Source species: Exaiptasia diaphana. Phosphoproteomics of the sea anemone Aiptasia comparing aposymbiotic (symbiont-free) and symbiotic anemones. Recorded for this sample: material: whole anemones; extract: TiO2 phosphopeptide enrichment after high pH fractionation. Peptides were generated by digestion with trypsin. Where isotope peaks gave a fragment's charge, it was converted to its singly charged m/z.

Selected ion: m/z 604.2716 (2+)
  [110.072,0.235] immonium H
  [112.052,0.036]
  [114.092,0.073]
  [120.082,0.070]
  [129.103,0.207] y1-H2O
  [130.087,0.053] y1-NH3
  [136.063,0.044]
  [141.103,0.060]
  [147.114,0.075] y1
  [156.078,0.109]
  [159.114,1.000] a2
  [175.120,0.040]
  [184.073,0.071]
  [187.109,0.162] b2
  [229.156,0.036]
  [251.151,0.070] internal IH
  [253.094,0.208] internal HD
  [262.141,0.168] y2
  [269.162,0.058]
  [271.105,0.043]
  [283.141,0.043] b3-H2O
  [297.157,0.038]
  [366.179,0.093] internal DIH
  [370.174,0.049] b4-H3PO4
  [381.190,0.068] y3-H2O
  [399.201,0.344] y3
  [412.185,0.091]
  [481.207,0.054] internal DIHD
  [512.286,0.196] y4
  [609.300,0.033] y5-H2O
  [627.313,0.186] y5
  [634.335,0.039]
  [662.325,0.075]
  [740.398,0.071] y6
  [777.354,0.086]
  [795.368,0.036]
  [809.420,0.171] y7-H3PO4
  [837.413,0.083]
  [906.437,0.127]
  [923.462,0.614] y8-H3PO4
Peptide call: SVNS(ph)LDIHDK
Estimated probability: 99%
Modified residues: phosphorylation on S4
Theoretical neutral mass: 1206.5282 Da
Explained intensity: 77%
Bond coverage: 7 of 9
Measured neutral mass: 1206.529 Da
Order taken from the database: S1-V2, N3-S4